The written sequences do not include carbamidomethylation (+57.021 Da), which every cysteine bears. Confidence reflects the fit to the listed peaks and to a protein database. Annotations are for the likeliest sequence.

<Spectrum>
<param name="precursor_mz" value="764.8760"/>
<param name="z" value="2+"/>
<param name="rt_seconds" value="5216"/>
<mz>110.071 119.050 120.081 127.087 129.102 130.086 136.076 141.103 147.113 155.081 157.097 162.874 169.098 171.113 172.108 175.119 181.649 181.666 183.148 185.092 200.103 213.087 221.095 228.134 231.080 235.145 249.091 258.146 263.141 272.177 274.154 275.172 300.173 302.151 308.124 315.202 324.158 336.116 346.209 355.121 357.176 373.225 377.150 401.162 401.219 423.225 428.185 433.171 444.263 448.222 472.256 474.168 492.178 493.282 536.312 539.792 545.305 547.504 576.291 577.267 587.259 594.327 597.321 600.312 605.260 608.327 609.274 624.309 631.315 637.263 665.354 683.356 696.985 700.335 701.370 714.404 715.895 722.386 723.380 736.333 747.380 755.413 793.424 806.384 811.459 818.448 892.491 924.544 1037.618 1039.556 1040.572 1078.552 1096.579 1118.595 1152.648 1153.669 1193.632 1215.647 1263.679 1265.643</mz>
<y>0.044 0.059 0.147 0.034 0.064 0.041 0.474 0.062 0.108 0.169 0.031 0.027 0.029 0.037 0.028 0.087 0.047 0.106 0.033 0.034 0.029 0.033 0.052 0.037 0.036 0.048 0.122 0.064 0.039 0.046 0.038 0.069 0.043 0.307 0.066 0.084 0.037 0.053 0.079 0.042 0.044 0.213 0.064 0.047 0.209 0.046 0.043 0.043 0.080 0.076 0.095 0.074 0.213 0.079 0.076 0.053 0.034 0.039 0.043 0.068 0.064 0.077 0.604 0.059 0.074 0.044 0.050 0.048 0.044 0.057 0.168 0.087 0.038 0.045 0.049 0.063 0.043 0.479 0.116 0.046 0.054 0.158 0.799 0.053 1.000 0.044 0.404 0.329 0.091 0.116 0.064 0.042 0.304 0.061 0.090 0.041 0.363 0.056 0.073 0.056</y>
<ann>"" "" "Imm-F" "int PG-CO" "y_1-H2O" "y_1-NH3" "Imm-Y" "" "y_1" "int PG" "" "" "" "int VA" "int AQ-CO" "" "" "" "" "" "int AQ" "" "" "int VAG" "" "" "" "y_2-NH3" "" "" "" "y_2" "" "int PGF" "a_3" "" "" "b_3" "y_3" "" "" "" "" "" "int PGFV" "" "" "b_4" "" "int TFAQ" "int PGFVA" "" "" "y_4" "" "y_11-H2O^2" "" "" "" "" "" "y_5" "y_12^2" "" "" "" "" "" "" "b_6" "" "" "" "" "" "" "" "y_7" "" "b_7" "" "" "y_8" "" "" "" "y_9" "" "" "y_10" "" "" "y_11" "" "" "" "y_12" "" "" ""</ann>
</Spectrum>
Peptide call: N(+0.98)GYPGFVAGATFAQK
Probability correct: 98%
Not ruled out: none found
Mods: deamidation on N1 | Chemical formula: C71H101N17O21 | Precursor mass error: +1.1 ppm | Matched intensity: 51% | Cleavages seen: 11 of 14 | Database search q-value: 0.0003 | From protein: Probable nonspecific lipid-transfer protein (Rv1627c, O06144) | Residues the ladder does not order: N1-Y3, G9-A10

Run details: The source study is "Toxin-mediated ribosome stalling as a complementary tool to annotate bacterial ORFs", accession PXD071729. The sample material stems from Mycobacterium tuberculosis H37Rv. Enzyme used for proteolysis: trypsin. The data come from Orbitrap Eclipse.